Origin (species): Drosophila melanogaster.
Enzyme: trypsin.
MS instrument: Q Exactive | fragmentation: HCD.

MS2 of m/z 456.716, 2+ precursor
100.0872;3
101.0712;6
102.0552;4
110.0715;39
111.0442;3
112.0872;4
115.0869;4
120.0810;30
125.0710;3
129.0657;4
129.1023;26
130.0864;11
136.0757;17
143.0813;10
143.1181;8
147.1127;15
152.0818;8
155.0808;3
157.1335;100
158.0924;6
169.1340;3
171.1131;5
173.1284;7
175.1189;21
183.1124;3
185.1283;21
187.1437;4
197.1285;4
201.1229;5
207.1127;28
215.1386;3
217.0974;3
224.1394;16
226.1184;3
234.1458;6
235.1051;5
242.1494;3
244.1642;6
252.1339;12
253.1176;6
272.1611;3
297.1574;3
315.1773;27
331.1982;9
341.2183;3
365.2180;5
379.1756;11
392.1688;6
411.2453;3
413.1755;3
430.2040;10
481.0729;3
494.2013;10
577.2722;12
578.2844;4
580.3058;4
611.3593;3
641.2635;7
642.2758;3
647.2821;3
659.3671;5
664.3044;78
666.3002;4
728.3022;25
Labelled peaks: [(175.1189, "y1 +R"), (379.1756, "y3 +GM(ox)"), (494.2013, "y4 +D"), (728.3022, "y6 +SF"), (185.1283, "b2 +AI"), (272.1611, "b3 +S"), (158.0924, "y1-NH3"), (315.1773, "y3-CH4SO"), (430.2040, "y4-CH4SO"), (577.2722, "y5-CH4SO"), (664.3044, "y6-CH4SO"), (157.1335, "a2"), (244.1642, "a3"), (112.0872, "immonium R-NH3"), (120.0810, "immonium F")]
Plausible peptides:
1. AISFDGM(ox)R	confident, 99%
Modifications: oxidation on M7
Calculated monoisotopic mass: 911.4171 Da
Matched intensity: 51%
Species: Drosophila melanogaster
Measured neutral mass: 911.417 Da
Order not fixed by the main ion series: A1-I2, G6-M7